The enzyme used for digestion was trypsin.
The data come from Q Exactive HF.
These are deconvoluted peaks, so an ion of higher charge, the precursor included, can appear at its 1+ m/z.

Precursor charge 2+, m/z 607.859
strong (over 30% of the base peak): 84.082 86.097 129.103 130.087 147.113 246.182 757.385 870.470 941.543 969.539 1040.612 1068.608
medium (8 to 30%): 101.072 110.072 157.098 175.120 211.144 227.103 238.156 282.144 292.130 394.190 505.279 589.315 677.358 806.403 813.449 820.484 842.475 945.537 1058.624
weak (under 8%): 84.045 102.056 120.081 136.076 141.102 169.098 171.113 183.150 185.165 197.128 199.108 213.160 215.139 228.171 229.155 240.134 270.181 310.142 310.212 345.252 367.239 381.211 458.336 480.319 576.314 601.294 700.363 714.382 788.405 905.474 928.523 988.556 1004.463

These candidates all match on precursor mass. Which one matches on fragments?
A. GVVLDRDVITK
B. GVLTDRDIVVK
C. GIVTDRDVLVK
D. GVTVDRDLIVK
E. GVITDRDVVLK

B; GVLTDRDIVVK. The matched b and y ions number 4 for A, 12 for B, 9 for C, 6 for D and 8 for E.

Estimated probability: 98%
What each peak is:
b9	969.539
a2	129.103
y1	147.113
Imm-L/I	86.097
b8	870.470
a9	941.543
y1-NH3	130.087
y2	246.182
b7	757.385
Imm-K-NH3	84.082
y9-H2O	1040.612
b10	1068.608
a8	842.475
y9	1058.624
b2	157.098
y8	945.537
int(VL-CO)	185.165
y2-H2O	228.171
y4	458.336
b3	270.181
int(LT)	215.139
y2-NH3	229.155
int(VL)	213.160
int(LT-H2O)	197.128
y3	345.252